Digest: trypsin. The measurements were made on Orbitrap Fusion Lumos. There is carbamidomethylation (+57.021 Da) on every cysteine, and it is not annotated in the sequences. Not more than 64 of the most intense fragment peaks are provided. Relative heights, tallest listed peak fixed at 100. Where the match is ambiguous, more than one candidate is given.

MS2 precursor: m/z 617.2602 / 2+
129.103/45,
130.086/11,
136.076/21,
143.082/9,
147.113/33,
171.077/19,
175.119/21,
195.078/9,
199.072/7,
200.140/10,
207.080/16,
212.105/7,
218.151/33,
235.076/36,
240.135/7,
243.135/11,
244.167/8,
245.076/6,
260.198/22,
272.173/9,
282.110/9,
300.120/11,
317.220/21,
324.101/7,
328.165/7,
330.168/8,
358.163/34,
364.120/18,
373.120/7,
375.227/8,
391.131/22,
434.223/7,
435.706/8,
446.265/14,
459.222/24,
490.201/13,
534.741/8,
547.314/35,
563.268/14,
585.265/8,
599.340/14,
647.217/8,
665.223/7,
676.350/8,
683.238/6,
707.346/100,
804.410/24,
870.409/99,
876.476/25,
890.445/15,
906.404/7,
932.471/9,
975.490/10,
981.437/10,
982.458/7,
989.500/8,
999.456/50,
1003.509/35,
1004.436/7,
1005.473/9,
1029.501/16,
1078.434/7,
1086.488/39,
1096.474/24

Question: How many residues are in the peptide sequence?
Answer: Length: 10 residues.

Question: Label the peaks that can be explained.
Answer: y1 +K at 147.113, y2 +A at 218.151, y3 +V at 317.220, y4 +E at 446.265, y5 +T at 547.314, y6 +C at 707.346, y7 +Y at 870.409, y7^2 at 435.706, y8 +E at 999.456, y9 +S at 1086.488, b2 +M(+15.99)S at 235.076, b3 +E at 364.120, y1-H2O at 129.103, y1-NH3 at 130.086, y2-H2O at 200.140, y8-H2O at 981.437, y9-H2O^2 at 534.741, b2-CH4SO at 171.077, b3-CH4SO at 300.120, a2 at 207.080, prec-CH4SO^2 at 585.265, YC internal at 324.101, TEV internal at 330.168, CTE-H2O internal at 373.120, CTE internal at 391.131, CTEV internal at 490.201, imm(Y) at 136.076

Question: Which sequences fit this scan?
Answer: M(+15.99)SEYCTEVAK
Match confidence: confident, 99%

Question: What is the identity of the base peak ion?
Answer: The peak at m/z 707.346 belongs to y6, i.e. the last 6 residues (CTEVAK), charge 1+.